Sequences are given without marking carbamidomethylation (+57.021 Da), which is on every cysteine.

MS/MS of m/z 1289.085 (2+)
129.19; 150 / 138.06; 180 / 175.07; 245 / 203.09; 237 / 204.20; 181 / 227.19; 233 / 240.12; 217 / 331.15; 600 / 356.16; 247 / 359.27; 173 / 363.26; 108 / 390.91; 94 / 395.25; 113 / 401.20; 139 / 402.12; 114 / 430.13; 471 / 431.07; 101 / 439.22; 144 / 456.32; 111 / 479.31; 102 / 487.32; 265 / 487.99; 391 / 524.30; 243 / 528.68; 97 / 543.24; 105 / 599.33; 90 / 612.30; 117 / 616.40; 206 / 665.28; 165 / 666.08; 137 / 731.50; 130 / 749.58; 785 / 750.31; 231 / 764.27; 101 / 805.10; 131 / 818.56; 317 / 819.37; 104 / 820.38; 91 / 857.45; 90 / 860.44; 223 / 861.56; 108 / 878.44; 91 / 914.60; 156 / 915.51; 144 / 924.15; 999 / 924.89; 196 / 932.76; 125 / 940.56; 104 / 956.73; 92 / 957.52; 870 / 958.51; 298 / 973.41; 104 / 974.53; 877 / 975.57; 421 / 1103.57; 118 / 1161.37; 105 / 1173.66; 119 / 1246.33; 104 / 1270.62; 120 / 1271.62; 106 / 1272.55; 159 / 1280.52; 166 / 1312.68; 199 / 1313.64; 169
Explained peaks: 359.27: y3, 612.30: y5, 974.53: y9, 1103.57: y10, 749.58: y14(2+), 924.15: y17(2+), 203.09: b1, 331.15: b2, 430.13: b3, 487.32: b4, 616.40: b5, 731.50: b6, 860.44: y8-NH3, 957.52: y9-NH3, 1312.68: y12-NH3, 599.33: b5-NH3, 175.07: y1 or a1, 431.07: b3 isotope, 861.56: y8-NH3 isotope, 958.51: y9-NH3 isotope, 975.57: y9 isotope, 1313.64: y12-NH3 isotope
Likeliest peptide: [Acetyl]-CQVGEDYGEPAPEEPPPAPRPSR, very high
PTMs: acetylation on the N-terminus
Elemental formula: C110H165N31O39S
Explained intensity: 55%
Bonds covered: 11 of 22
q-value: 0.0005
Protein match: Cytoplasmic tRNA 2-thiolation protein 2 (CTU2, Q2VPK5)

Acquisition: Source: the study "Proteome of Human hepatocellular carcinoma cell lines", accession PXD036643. This sample is of Homo sapiens origin. Recorded for this sample: run type: fraction series; strain: HCCLM3; material: cultured cells; health: hepatocellular carcinoma; medium: DMEM with 10% fetal bovine serum; extract: whole-cell lysate tryptic peptides, high-pH reversed-phase fractionated; fraction: 1. The protease here was trypsin. These are HCD spectra acquired on Q Exactive HF. Low-resolution MS/MS; allow 0.5 m/z on fragment masses.